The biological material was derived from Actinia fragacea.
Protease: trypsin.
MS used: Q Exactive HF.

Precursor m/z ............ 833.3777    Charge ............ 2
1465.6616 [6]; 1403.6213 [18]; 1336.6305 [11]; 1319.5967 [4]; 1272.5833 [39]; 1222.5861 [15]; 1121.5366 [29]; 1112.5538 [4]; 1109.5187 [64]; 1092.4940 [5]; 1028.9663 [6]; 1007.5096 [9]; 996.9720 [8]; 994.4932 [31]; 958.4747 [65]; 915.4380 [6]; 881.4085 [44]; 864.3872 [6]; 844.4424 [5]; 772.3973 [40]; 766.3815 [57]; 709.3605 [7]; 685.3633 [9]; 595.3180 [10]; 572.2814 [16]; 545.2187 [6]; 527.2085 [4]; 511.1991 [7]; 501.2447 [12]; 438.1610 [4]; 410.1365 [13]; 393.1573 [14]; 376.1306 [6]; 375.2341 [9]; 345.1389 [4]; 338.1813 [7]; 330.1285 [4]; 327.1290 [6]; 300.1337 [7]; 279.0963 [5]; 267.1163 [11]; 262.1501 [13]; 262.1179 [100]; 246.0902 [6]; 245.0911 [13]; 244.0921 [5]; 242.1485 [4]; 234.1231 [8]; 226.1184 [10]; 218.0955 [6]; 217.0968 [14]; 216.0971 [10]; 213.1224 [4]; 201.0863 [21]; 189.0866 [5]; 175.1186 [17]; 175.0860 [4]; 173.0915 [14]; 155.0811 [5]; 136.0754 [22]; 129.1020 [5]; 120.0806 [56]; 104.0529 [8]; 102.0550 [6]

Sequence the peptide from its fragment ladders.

With a charge of 2+, the precursor at m/z 833.3777 amounts to 1664.741 Da as a neutral molecule.

With water plus a proton (19.018) as the starting point, the y ladder from the C-terminus reads:
y1 175.1186: +156.1008 = R
y2 338.1813: +163.0627 = Y
y3 501.2447: +163.0634 = Y
y4 572.2814: +71.0367 = A
y5 685.3633: +113.0819 = L/I
y6 772.3973: +87.0340 = S
y7 958.4747: +186.0774 = W
y8 1121.5366: +163.0619 = Y
y9 1222.5861: +101.0495 = T
y10 1336.6305: +114.0444 = N
y11 1465.6616: +129.0311 = E
Whole peptide (MH+) minus the last y ion: 200.09 = a gap, perhaps A + E

b ions read from the N-terminal end; the starting point is a proton (1.007):
b2 201.0863: +200.0790 = a gap, perhaps A + E
b3 330.1285: +129.0422 = E
b5 545.2187: +215.0902 = a gap, perhaps N + T, or Q + S

Result: [200.0790 Da]ENTYWSLAYYR, incomplete where a mass is shown. I and L are not distinguished.

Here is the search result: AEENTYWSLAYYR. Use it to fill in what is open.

Gap 200.0790 -> AE (200.080)
The peptide's calculated mass is 1664.747 Da.

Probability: 99%
Fragment ions: E immonium (102.0550); Y immonium (136.0754); a2 (173.0915); y1 (175.1186); b2 (201.0863); internal ENT-H2O (327.1290); b3 (330.1285); y2 (338.1813); internal ENT (345.1389); y3 (501.2447); b5-H2O (527.2085); b5 (545.2187); y4 (572.2814); y5 (685.3633); y6 (772.3973); y7 (958.4747); y8 (1121.5366); y9 (1222.5861); y10-NH3 (1319.5967); y10 (1336.6305); y11 (1465.6616)